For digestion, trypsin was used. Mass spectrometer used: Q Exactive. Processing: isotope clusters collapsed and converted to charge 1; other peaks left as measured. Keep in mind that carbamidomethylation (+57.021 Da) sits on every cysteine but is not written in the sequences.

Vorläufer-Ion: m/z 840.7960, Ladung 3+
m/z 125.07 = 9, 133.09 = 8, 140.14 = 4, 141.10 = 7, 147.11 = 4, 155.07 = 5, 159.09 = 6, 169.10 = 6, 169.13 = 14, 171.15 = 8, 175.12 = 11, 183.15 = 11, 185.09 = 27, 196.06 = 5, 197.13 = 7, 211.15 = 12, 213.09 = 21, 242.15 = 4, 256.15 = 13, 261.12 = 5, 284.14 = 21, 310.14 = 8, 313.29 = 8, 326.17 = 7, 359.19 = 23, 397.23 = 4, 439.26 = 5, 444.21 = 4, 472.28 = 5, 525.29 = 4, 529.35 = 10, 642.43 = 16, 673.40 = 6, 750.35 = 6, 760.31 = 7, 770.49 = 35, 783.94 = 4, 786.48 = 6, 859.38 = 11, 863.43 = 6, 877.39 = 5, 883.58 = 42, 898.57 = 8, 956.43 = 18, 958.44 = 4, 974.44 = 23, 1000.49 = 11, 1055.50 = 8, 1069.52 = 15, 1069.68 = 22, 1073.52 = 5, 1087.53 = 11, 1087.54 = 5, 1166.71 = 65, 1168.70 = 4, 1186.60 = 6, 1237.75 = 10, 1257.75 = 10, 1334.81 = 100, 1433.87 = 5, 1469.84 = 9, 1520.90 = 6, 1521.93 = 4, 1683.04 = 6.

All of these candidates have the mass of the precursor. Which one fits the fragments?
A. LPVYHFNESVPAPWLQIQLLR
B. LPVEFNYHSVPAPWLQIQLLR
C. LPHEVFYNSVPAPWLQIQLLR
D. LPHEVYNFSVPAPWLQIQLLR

Which one? B, LPVEFNYHSVPAPWLQIQLLR. Per candidate, the matched b and y ions number 14 for A, 16 for B, 14 for C and 14 for D.

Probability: 99%
Annotation: 175.12 [y1] | 529.35 [y4] | 642.43 [y5] | 770.49 [y6] | 883.58 [y7] | 1166.71 [y9] | 1237.75 [y10] | 1334.81 [y11] | 1433.87 [y12] | 1520.90 [y13] | 211.15 [b2] | 439.26 [b4] | 863.43 [b7] | 1000.49 [b8] | 1087.53 [b9] | 1186.60 [b10] | 1069.52 [b9-H2O] | 183.15 [a2] | 141.10 [int PA-CO] | 169.10 [int PA] | 169.13 [int PV-CO] | 197.13 [int PV] | 242.15 [int LQ] | 256.15 [int PW-CO] | 284.14 [int PW] | 326.17 [int PVE] | 397.23 [int PWL] | 525.29 [int PWLQ] | 750.35 [int PVEFNY] | 159.09 [immonium W]